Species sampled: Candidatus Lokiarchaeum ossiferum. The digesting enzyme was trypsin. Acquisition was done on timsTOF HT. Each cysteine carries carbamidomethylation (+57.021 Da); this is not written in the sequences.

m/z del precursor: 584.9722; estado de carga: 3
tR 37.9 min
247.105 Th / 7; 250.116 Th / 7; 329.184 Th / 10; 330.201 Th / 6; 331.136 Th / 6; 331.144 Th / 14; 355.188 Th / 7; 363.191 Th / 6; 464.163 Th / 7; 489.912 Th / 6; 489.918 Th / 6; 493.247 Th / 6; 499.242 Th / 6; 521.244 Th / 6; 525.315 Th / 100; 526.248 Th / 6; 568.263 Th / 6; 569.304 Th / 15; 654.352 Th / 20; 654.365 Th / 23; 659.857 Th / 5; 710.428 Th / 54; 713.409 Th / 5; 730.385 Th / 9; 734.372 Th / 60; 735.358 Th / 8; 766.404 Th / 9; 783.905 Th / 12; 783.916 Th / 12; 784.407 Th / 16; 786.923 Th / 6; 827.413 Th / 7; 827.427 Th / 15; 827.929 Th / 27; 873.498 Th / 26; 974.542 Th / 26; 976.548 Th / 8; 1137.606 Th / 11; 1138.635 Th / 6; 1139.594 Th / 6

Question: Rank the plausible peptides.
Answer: VSVCGLYTYGKPVPGR
Confidence: 99%

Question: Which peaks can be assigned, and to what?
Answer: 331.144 = internal-CGL; 489.918 = y13+++; 525.315 = y5; 569.304 = y10++; 654.365 = y12++; 710.428 = y7; 734.372 = y13++; 783.905 = y14++; 784.407 = y14++ isotope; 827.427 = y15++; 827.929 = y15++ isotope; 873.498 = y8; 974.542 = y9; 1137.606 = y10